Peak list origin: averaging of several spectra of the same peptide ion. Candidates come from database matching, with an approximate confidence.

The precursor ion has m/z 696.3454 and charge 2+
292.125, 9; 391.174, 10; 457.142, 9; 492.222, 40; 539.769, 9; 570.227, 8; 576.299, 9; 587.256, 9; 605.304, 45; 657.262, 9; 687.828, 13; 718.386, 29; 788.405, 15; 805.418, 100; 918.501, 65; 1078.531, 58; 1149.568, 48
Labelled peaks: 391.17 = y3+ +DEK, 492.22 = y4+ +T, 605.30 = y5+ +L, 718.39 = y6+ +I, 805.42 = y7+ +S, 918.50 = y8+ +L, 1078.53 = y9+ +C[+57.0215], 539.77 = y9++, 1149.57 = y10+ +A, 587.26 = b6+, 457.14 = b5-NH3+, 570.23 = b6-NH3+, 657.26 = b7-NH3+, 687.83 = prec-NH3++
Call: NGAAC[+57.0215]LSILTDEK (secure, 99%)
Elemental formula: C57H98N16O22S
Order taken from the database: N1-A3, D11-K13

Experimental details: The sample originates from Zea mays. Tandem mass spectra were obtained by CID.